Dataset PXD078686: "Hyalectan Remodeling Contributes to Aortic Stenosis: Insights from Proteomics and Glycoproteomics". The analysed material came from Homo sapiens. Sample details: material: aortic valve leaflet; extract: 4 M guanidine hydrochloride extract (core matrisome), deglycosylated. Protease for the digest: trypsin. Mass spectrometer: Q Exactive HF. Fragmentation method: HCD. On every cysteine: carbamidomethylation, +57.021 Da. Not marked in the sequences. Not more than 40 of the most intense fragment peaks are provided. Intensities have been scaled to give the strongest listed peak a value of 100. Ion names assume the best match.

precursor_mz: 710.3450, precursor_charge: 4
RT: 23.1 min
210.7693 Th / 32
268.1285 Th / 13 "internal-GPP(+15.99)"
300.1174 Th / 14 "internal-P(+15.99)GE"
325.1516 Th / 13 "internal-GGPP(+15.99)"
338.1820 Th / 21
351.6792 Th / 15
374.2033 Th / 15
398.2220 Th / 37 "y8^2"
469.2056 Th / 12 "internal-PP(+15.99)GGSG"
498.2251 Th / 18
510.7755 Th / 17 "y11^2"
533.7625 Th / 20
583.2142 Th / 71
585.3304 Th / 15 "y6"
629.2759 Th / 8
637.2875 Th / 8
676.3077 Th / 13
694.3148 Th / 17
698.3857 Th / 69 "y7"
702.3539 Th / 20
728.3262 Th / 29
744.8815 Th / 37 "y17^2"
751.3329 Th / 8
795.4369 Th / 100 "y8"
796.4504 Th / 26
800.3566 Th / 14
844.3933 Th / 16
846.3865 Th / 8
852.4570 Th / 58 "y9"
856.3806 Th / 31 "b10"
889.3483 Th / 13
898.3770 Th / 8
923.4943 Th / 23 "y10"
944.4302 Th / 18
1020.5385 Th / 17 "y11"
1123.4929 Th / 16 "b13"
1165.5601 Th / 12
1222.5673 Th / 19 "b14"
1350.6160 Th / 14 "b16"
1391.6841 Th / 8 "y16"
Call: GAP(+15.99)GEKGEGGPP(+15.99)GVAGPP(+15.99)GGSGPAGPP(+15.99)GPQGVK - 0.35 / anything else - 0.65